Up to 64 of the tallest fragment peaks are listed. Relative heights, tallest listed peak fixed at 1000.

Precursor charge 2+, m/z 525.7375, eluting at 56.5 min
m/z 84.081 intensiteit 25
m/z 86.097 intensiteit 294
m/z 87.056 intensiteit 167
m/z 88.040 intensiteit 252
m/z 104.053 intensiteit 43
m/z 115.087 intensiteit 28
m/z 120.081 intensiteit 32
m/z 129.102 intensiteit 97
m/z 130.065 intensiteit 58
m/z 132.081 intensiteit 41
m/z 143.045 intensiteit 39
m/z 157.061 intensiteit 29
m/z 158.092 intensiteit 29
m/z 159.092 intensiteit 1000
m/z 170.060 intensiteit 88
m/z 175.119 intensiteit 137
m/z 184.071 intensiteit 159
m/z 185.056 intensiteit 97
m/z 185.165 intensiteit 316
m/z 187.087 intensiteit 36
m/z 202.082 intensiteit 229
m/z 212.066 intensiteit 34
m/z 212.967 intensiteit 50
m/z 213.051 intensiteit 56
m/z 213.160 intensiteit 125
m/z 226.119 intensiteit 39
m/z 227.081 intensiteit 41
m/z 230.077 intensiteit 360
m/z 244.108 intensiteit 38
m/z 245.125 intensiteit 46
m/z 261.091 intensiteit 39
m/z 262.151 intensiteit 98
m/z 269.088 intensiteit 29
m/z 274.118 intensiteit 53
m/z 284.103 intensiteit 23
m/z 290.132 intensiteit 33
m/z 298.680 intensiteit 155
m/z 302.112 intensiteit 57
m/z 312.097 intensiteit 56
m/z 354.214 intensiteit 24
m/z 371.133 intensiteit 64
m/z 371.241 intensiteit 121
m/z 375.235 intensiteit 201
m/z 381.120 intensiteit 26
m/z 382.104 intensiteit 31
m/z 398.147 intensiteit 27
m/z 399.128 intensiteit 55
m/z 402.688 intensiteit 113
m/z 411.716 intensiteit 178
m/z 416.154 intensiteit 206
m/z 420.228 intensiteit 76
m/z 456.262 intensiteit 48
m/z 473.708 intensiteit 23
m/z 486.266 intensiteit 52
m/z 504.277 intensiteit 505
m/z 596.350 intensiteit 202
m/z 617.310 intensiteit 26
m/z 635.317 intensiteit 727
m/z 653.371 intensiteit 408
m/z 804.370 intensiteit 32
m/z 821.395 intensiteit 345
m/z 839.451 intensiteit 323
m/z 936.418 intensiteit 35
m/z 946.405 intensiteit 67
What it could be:
1) NDWMELSR (near certain, 99%)
Formula: C44H67N13O15S | Theoretical neutral mass: 1049.4600 Da | Error: +0.4 ppm | Intensity explained: 62% | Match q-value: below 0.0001 | From protein: Dihydropyrimidine dehydrogenase [NADP(+)] (DPYD, Q28007) | Location: 648-655 | Observed mass: 1049.460 Da | Order not fixed by the main ion series: none
Peaks accounted for: 86.097 [Imm-L/I]; 87.056 [a1]; 88.040 [Imm-D]; 104.053 [Imm-M]; 158.092 [y1-NH3]; 159.092 [Imm-W]; 175.119 [y1]; 202.082 [a2]; 212.066 [b2-H2O]; 213.051 [b2-NH3]; 230.077 [b2]; 245.125 [y2-NH3]; 261.091 [int. ME]; 262.151 [y2]; 274.118 [int. DW-CO]; 302.112 [int. DW]; 375.235 [y3]; 398.147 [b3-H2O]; 399.128 [b3-NH3]; 402.688 [y6-NH3^2+]; 416.154 [b3]; 486.266 [y4-H2O]; 504.277 [y4]; 617.310 [y5-H2O]; 635.317 [y5]; 804.370 [y6-NH3]; 821.395 [y6]; 936.418 [y7]
Probably mixed in: VLWGPQPVR, charge 2, m/z 526.31; its peaks: 213.160 [b2]; 371.241 [y3]; 456.262 [b4]; 596.350 [y5]; 653.371 [y6]; 839.451 [y7]

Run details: Derived from Bos taurus. Proteolysis was carried out with trypsin. MS/MS acquired on Q Exactive HF.